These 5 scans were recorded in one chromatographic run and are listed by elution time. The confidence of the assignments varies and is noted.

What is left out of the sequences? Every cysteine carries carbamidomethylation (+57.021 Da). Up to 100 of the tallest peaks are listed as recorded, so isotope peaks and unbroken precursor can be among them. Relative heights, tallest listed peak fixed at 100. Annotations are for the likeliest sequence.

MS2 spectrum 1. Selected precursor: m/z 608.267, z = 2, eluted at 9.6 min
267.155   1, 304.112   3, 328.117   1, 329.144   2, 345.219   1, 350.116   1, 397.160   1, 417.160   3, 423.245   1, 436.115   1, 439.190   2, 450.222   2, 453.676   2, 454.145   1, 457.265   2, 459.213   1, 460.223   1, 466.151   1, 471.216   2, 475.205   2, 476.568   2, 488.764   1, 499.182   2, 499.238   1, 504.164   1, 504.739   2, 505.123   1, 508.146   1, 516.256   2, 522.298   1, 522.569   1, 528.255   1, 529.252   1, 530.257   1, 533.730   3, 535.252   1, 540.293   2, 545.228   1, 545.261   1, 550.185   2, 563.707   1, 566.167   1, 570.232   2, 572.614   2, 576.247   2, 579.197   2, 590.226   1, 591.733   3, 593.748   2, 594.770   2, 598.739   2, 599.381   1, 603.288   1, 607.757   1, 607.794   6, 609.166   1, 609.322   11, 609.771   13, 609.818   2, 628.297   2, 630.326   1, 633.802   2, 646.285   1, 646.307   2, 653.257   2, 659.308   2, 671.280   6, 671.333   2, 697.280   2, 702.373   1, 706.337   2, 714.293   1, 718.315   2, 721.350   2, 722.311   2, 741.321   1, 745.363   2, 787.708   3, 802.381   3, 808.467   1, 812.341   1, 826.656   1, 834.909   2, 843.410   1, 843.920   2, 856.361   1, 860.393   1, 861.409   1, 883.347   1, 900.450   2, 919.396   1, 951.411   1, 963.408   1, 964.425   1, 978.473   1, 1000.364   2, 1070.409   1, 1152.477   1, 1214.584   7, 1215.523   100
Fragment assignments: none made
Top candidate: none found

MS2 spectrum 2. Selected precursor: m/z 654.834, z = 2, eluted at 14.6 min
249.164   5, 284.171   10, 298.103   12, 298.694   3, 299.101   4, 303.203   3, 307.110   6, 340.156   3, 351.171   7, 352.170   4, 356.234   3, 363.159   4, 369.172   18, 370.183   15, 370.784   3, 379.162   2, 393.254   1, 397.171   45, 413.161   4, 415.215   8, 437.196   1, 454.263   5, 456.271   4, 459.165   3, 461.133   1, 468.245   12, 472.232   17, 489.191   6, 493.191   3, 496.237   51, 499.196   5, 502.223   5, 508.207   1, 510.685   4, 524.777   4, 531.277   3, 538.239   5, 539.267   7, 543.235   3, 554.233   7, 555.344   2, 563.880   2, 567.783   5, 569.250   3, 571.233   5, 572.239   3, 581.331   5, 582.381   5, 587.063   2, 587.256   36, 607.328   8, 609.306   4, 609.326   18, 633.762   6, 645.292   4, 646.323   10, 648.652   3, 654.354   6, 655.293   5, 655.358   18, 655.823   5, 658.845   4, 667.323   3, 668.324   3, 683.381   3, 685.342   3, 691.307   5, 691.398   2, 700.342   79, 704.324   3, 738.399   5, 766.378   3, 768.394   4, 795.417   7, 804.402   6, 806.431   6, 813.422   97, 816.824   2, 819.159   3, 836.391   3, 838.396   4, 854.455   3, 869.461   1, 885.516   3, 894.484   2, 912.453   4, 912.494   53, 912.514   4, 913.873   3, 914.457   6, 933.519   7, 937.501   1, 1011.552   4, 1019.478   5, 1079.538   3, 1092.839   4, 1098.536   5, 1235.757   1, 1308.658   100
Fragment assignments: y2 = 284.171, y3 = 415.215, y4 = 472.232, y5 = 587.256, y6 = 700.342, y7 = 813.422, y8 = 912.494, y9 = 1011.552, b3 = 298.103, b4 = 397.171, b5 = 496.237, b6 = 609.326, y5-H2O = 569.250, y7-H2O = 795.417, y8-H2O = 894.484, b4-H2O = 379.162, a5 = 468.245, a6 = 581.331, prec-NH3++ = 646.323, prec = 1308.658
Top candidate: (pyro)-EGEVVIIDGMHK, 0.75

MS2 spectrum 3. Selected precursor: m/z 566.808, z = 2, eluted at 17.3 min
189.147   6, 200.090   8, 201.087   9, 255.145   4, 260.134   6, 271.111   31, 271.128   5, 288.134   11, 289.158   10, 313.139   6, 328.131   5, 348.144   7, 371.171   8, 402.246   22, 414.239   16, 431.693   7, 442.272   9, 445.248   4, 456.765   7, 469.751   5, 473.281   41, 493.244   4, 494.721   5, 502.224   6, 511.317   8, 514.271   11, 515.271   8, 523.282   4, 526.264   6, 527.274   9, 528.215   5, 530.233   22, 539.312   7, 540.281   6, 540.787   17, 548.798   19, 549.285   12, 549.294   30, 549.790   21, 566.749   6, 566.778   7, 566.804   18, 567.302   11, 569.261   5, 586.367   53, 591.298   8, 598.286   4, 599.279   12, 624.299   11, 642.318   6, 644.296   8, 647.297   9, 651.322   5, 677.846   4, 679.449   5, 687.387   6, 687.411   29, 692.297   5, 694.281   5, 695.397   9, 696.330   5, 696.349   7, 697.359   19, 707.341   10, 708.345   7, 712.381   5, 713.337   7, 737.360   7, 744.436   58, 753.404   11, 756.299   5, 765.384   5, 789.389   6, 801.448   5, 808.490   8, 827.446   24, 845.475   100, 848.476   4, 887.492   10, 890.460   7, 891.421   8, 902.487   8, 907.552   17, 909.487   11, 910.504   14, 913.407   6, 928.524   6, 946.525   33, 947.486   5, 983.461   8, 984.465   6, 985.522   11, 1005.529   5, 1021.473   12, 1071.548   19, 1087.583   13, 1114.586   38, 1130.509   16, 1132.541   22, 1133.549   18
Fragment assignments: y3 = 289.158, y4 = 402.246, y5 = 473.281, y6 = 586.367, y7 = 687.411, y8 = 744.436, y9 = 845.475, y10 = 946.525, b2 = 288.134, y9-H2O++ = 414.239, y10-H2O = 928.524, b3-H2O = 371.171, b6-H2O = 642.318, a2 = 260.134, prec++ = 566.804, prec++ isotope = 567.302
Top candidate: WTTGTLALGGR, 0.99
Cleavage: one end was not made by the enzyme; Order taken from the database: G9-R11

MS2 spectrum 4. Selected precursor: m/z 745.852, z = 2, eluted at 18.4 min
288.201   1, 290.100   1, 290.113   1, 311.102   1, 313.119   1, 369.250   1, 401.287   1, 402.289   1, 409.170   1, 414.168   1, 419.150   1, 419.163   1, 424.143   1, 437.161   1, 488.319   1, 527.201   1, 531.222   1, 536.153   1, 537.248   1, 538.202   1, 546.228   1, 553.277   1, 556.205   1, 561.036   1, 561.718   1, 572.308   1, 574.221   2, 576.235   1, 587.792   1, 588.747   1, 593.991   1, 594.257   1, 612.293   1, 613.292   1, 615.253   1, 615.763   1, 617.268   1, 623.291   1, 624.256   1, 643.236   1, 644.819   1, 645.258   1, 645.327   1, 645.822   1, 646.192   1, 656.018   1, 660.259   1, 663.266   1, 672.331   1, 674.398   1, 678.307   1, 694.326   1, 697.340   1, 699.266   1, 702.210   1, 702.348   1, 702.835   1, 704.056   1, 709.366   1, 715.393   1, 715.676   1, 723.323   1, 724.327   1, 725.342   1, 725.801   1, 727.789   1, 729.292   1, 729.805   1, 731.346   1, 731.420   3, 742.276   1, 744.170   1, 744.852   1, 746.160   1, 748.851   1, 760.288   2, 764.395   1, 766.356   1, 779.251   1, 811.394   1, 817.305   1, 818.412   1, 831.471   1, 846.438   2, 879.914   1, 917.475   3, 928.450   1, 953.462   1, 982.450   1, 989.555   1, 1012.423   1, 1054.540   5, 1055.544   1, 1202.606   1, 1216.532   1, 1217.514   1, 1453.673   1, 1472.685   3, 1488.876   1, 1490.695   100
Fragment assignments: y2 = 288.201, y3 = 401.287, y4 = 488.319, y5 = 674.398, y6 = 731.420, y7 = 846.438, y8 = 917.475, y9 = 1054.540, y11++ = 644.819, b3 = 290.100, b4 = 437.161, b5 = 574.221, b6 = 645.258, b7 = 760.288, b8 = 817.305, b4-H2O = 419.150, b5-H2O = 556.205, b7-H2O = 742.276, a4 = 409.170, a5 = 546.228, prec = 1490.695, y11++ isotope = 645.327, y9 isotope = 1055.544
Top candidate: SDSFHAN(deam)GWSLIR, 0.99
Organism: Akkermansia muciniphila; Order taken from the database: S1-D2, I12-R13

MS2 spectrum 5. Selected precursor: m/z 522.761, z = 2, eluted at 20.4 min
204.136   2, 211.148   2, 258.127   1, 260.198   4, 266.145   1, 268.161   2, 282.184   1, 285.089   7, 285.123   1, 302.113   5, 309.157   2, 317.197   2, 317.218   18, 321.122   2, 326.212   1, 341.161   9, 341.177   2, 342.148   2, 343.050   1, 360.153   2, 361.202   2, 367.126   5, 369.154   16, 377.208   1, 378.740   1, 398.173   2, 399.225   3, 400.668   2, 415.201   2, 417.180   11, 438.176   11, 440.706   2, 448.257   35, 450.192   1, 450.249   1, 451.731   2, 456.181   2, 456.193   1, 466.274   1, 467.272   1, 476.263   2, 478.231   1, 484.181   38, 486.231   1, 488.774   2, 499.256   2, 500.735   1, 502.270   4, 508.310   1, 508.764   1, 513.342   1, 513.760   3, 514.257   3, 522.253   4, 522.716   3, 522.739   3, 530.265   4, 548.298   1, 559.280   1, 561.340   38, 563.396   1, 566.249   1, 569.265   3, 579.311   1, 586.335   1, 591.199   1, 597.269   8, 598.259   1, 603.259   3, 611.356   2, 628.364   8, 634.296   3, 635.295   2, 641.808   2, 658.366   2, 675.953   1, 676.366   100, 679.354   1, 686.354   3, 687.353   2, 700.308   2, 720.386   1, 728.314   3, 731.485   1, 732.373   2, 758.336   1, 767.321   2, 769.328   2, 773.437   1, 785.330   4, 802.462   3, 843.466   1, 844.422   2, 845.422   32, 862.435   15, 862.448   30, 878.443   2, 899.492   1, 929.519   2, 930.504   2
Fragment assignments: y2 = 260.198, y3 = 317.218, y4 = 448.257, y5 = 561.340, y6 = 676.366, y7 = 862.448, b3 = 369.154, b4 = 484.181, b5 = 597.269, b6 = 728.314, b7 = 785.330, y6-H2O = 658.366, y7-H2O = 844.422, y7-NH3 = 845.422, b7-H2O = 767.321, a3 = 341.161, a6 = 700.308, prec-H2O++ = 513.760, internal-WD = 302.113, internal-DLMG = 417.180, internal-AWDL = 486.231, prec-H2O++ isotope = 514.257
Top candidate: (pyro)-EAWDLMGIK, 0.75

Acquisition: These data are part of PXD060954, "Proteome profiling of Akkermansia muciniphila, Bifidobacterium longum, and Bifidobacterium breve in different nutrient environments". This sample is of Akkermansia muciniphila ATCC BAA-835 origin. Sample conditions: strain: ATCC BAA-835; treatment: monoculture; medium: BHI base medium; material: cell pellet; time: 24 h. Digested with trypsin. Mass spectrometer: timsTOF Pro.